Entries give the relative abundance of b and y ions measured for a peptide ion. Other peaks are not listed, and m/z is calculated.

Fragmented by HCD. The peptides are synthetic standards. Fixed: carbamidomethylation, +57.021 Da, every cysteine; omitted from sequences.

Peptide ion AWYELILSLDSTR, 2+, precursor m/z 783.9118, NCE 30
BEGIN PEAKS
175.1190/14.2 = y(1)
258.1237/55.9 = b(2)
363.1987/23.6 = y(3)
421.1870/14.4 = b(3)
478.2256/22.0 = y(4)
550.2296/22.2 = b(4)
591.3097/44.6 = y(5)
663.3137/22.7 = b(5)
678.3417/100.0 = y(6)
776.3978/18.3 = b(6)
791.4258/97.3 = y(7)
904.5098/61.4 = y(8)
1017.5939/45.8 = y(9)
1146.6365/37.6 = y(10)
1309.6998/44.8 = y(11)
END PEAKS

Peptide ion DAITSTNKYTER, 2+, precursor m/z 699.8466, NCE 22
BEGIN PEAKS
187.0713/16.3 = b(2)
300.1554/42.2 = b(3)
304.1616/4.5 = y(2)
401.2031/35.1 = b(4)
405.2092/13.6 = y(3)
488.2351/2.3 = b(5)
499.7487/21.7 = y(8)^2
550.2725/100.0 = y(9)^2
568.2725/20.5 = y(4)
589.2828/3.8 = b(6)
606.8146/79.2 = y(10)^2
642.3331/78.9 = y(11)^2
696.3675/10.4 = y(5)
810.4105/13.8 = y(6)
911.4581/19.0 = y(7)
998.4902/31.4 = y(8)
1099.5378/46.8 = y(9)
1212.6219/2.8 = y(10)
1224.5742/3.9 = b(11)
END PEAKS

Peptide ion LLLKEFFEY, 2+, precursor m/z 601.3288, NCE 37
BEGIN PEAKS
182.0812/100.0 = y(1)
227.1754/47.9 = b(2)
311.1237/4.6 = y(2)
340.2595/6.3 = b(3)
458.1922/2.5 = y(3)
468.3544/3.3 = b(4)
488.2448/0.8 = y(7)^2
597.3970/13.9 = b(5)
605.2606/1.0 = y(4)
734.3032/0.7 = y(5)
744.4655/17.8 = b(6)
862.3981/7.8 = y(6)
891.5339/6.6 = b(7)
975.4822/10.0 = y(7)
1020.5764/2.1 = b(8)
1088.5663/1.7 = y(8)
END PEAKS

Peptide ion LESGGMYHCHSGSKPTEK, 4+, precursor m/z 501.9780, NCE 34
BEGIN PEAKS
147.1128/32.8 = y(1)
243.1339/40.5 = b(2)
276.1554/5.6 = y(2)
417.2218/16.4 = y(8)^2
474.2558/34.4 = y(4)
477.5542/7.9 = y(12)^3
540.2415/22.3 = y(14)^3
559.2487/34.7 = y(15)^3
565.7666/25.3 = y(10)^2
577.2522/8.0 = b(16)^3
588.2594/100.0 = y(16)^3
620.2664/15.8 = b(17)^3
634.2960/41.6 = y(11)^2
715.8277/44.1 = y(12)^2
746.4043/11.5 = y(7)
781.3480/14.6 = y(13)^2
809.8587/27.4 = y(14)^2
833.4363/16.0 = y(8)
838.3694/46.8 = y(15)^2
970.4952/9.8 = y(9)
END PEAKS

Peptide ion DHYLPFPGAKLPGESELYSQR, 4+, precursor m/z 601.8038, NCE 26
BEGIN PEAKS
175.1190/4.2 = y(1)
195.6084/0.5 = y(3)^2
253.0931/10.3 = b(2)
265.1239/0.6 = b(4)^2
277.1401/8.4 = y(4)^2
303.1775/5.0 = y(2)
313.6503/9.2 = b(5)^2
333.6821/8.0 = y(5)^2
387.1845/2.6 = b(6)^2
390.2096/44.0 = y(3)
416.1565/19.9 = b(3)
435.7109/0.9 = b(7)^2
441.7194/2.2 = y(7)^2
464.2216/0.5 = b(8)^2
499.7402/0.6 = b(9)^2
508.2611/0.8 = b(14)^3
529.2405/57.1 = b(4)
544.6178/25.4 = y(15)^3
553.2729/100.0 = y(4)
583.2778/1.1 = y(10)^2
620.3297/3.4 = b(11)^2
626.2933/26.6 = b(5)
666.3569/42.1 = y(5)
697.3668/1.9 = b(13)^2
703.8674/1.3 = y(12)^2
739.3859/1.5 = y(13)^2
761.8881/12.7 = b(14)^2
767.8966/10.2 = y(14)^2
773.3617/39.7 = b(6)
795.3995/7.0 = y(6)
805.4041/9.9 = b(15)^2
816.4230/45.6 = y(15)^2
869.9254/46.1 = b(16)^2
870.4145/45.0 = b(7)
882.4316/4.0 = y(7)
889.9572/0.7 = y(16)^2
926.4674/9.5 = b(17)^2
938.4836/1.3 = y(17)^2
998.4730/2.5 = b(9)
1011.4742/0.7 = y(8)
1068.4956/0.5 = y(9)
1165.5483/10.8 = y(10)
1239.6521/3.0 = b(11)
1278.6324/1.5 = y(11)
END PEAKS

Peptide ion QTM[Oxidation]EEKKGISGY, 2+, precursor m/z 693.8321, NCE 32
BEGIN PEAKS
182.0812/100.0 = y(1)
230.1135/34.7 = b(2)
239.1026/52.3 = y(2)
326.1347/80.2 = y(3)
377.1489/9.7 = b(3)
439.2187/9.3 = y(4)
474.7264/5.6 = b(8)^2
496.2402/16.7 = y(5)
505.7613/7.0 = y(9)^2
531.2684/9.5 = b(9)^2
574.7844/7.5 = b(10)^2
579.2790/52.3 = y(10)^2
603.2952/23.2 = b(11)^2
624.3351/66.9 = y(6)
629.8029/66.8 = y(11)^2
752.4301/86.8 = y(7)
881.4727/57.7 = y(8)
891.4241/6.8 = b(7)
948.4455/10.1 = b(8)
1010.5153/58.4 = y(9)
1061.5295/11.6 = b(9)
1157.5507/39.6 = y(10)
END PEAKS

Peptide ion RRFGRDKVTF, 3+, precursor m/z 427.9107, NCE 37
BEGIN PEAKS
157.1084/12.6 = b(2)^2
166.0863/100.0 = y(1)
259.1533/3.0 = b(4)^2
267.1339/38.4 = y(2)
337.2039/30.8 = b(5)^2
394.7173/64.2 = b(6)^2
458.7648/39.7 = b(7)^2
494.2973/37.2 = y(4)
508.2990/9.9 = b(8)^2
517.2994/15.4 = b(4)
558.8229/3.8 = b(9)^2
822.4468/3.4 = y(7)
END PEAKS

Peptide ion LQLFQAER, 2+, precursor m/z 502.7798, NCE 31
BEGIN PEAKS
175.1190/19.3 = y(1)
242.1499/56.1 = b(2)
355.2340/6.4 = b(3)
375.1987/12.4 = y(3)
503.2572/71.0 = y(4)
650.3256/49.5 = y(5)
763.4097/100.0 = y(6)
891.4683/12.2 = y(7)
END PEAKS

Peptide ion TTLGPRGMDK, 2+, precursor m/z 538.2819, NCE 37
BEGIN PEAKS
147.1128/61.8 = y(1)
203.1026/40.7 = b(2)
262.1397/12.3 = y(2)
352.1814/2.9 = y(6)^2
380.6922/11.3 = y(7)^2
437.2342/25.8 = y(8)^2
487.7580/16.6 = y(9)^2
703.3556/28.8 = y(6)
760.3770/100.0 = y(7)
814.4240/3.9 = b(8)
873.4611/72.2 = y(8)
929.4509/26.4 = b(9)
974.5088/10.3 = y(9)
END PEAKS

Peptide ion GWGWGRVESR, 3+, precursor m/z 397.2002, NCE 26
BEGIN PEAKS
175.1190/1.2 = y(1)
244.1080/10.4 = b(2)
262.1510/7.4 = y(2)
301.1295/0.4 = b(3)
352.1959/4.5 = y(6)^2
391.1936/1.6 = y(3)
445.2356/5.8 = y(7)^2
473.7463/100.0 = y(8)^2
490.2620/1.1 = y(4)
566.7859/0.2 = y(9)^2
END PEAKS

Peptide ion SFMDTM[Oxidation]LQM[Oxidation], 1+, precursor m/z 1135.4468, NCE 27
BEGIN PEAKS
166.0532/17.2 = y(1)
235.1077/10.6 = b(2)
294.1118/88.4 = y(2)
407.1959/66.5 = y(3)
481.1751/21.9 = b(4)
554.2313/52.2 = y(4)
582.2228/42.4 = b(5)
655.2789/27.7 = y(5)
729.2582/100.0 = b(6)
770.3059/10.7 = y(6)
842.3423/82.6 = b(7)
901.3464/17.2 = y(7)
970.4009/32.5 = b(8)
END PEAKS